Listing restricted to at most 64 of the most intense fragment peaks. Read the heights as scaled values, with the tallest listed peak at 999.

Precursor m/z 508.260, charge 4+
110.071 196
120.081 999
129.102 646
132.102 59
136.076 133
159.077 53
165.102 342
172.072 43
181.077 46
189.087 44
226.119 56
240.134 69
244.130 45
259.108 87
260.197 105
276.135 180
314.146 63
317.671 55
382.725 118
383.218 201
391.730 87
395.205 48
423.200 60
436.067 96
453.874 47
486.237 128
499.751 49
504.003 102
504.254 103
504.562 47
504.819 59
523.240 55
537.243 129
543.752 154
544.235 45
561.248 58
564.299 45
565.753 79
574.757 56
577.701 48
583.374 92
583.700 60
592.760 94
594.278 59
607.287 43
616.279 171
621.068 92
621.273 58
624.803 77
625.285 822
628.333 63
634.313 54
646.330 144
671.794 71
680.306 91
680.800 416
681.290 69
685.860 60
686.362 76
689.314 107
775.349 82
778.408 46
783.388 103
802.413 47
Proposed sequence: KESESVDKVMDQKEHKL
ID confidence: 90%
Close rivals: n/a
Molecular formula: C85H144N24O31S
From protein: Heterogeneous nuclear ribonucleoprotein D0 (HNRNPD, Q14103)
Order taken from the database: K1-S5, V9-D11, Q12-H15
Identified fragments: {"y1": 132.102, "y2": 260.197, "y6 2+": 391.730, "y9 2+": 564.299, "y11 2+": 685.860, "b5": 561.248, "b7": 775.349, "y6-H2O 2+": 382.725, "y6-NH3 2+": 383.218, "b2-H2O": 240.134, "b11-NH3 2+": 616.279, "b12-NH3 2+": 680.306, "prec-NH3 4+": 504.003, "KEH internal": 395.205, "H immonium": 110.071, "prec-NH3 4+ M+1": 504.254, "y11 2+ M+1": 686.362}

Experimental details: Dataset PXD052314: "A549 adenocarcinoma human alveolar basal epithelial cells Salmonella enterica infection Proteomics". The study covers Escherichia coli and Homo sapiens. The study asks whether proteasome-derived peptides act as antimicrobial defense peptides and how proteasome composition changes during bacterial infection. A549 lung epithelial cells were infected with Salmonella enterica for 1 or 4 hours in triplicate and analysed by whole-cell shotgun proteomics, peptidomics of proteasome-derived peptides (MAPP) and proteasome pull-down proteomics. Recorded for this sample: strain: A549; material: cells. No protease step here; the peptides were measured undigested. Note that the data were acquired on Orbitrap Exploris 480 with HCD fragmentation.